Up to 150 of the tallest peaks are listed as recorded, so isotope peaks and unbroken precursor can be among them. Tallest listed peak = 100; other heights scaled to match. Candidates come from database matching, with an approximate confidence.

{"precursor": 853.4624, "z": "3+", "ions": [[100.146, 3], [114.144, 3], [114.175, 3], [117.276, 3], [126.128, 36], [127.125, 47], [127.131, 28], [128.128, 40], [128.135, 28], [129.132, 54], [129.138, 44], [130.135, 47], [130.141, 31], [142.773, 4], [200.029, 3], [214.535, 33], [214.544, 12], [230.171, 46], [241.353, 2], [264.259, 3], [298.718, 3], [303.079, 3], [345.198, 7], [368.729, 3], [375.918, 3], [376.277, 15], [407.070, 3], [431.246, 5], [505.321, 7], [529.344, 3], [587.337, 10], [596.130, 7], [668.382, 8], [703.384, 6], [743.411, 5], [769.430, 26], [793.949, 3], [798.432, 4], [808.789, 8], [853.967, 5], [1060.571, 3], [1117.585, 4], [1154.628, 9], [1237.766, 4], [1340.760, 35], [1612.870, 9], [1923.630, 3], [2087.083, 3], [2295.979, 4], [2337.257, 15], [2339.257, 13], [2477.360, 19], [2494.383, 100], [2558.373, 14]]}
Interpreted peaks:
126.128: reporter
127.125: reporter
127.131: reporter
128.128: reporter
128.135: reporter
129.132: reporter
129.138: reporter
130.135: reporter
130.141: reporter
230.171: cleaved tag
345.198: b1
376.277: y1
431.246: a2
505.321: y2
668.382: y3
769.430: y4
1154.628: y8
1340.760: b8-CH4SO
1612.870: b11-CH4SO
2558.373: precursor
Candidate peptides:
1) (+229.16)-DNM(+15.99)VK(+229.16)LNDGSQITYEK(+229.16) (90%)
Modified residues: a TMT 6/10/11-plex tag on the N-terminus, oxidation on M3, a TMT 6/10/11-plex tag on K5 and a TMT 6/10/11-plex tag on K16 | Precursor mass error: -0.5 ppm | Intensity explained: 64% | Bonds covered: 6 of 15 | Source protein: Apoptosis-inducing factor 1, mitochondrial (AIFM1, O95831)

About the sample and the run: The sample is from Homo sapiens. Sample conditions: strain: iPSC line with NKX2-1 GFP and SFTPC tdTomato reporters; material: iPSC-derived alveolar epithelial type 2 cells; genotype: doxycycline-inducible KRAS G12D in AAVS1; extract: whole proteome; tmt mix: doxycycline vs vehicle. The peptides result from digestion with trypsin. For these measurements the instrument was Q Exactive HF-X. Fragments with a clear isotope pattern were recalculated as singly charged ions.